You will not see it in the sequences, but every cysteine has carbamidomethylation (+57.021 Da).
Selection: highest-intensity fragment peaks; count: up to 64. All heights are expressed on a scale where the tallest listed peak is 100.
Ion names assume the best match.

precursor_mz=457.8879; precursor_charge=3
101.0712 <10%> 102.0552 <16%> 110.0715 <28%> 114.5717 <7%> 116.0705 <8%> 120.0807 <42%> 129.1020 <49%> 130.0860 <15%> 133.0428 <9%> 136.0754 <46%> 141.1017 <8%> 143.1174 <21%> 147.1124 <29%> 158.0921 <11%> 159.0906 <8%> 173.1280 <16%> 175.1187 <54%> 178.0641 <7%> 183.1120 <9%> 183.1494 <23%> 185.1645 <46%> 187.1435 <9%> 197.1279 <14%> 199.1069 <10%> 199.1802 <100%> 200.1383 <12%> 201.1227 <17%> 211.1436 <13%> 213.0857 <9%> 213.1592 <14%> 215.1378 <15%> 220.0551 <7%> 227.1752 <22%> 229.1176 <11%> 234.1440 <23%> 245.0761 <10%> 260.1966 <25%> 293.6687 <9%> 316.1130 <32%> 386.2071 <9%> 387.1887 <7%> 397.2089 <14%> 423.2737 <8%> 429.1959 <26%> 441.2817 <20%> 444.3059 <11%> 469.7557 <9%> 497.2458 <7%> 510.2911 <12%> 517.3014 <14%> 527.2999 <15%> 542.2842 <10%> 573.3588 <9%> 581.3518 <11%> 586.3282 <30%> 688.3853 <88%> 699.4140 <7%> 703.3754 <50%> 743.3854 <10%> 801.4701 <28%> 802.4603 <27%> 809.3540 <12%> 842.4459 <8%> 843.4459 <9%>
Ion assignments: 175.1187 [y1+]; 581.3518 [y5+]; 469.7557 [y8++]; 158.0921 [y1-NH3+]; 517.3014 [y9-H2O++]; 133.0428 [a1+]; 102.0552 [immonium E]; 110.0715 [immonium H]
Leading candidate: CCIDLEHGVLR
Probability correct: 0.65
Alternatives: LSYTQQM[Oxidation]EDLK (confidence 0.05)
The fragments do not clearly separate these candidates.
Measured neutral mass: 1370.642 Da

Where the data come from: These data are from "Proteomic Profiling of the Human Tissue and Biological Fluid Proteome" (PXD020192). The specimen is from Homo sapiens. Sample conditions: material: medulla oblongata; clinical group: normal. enzyme=trypsin. Acquired on Q Exactive HF with HCD.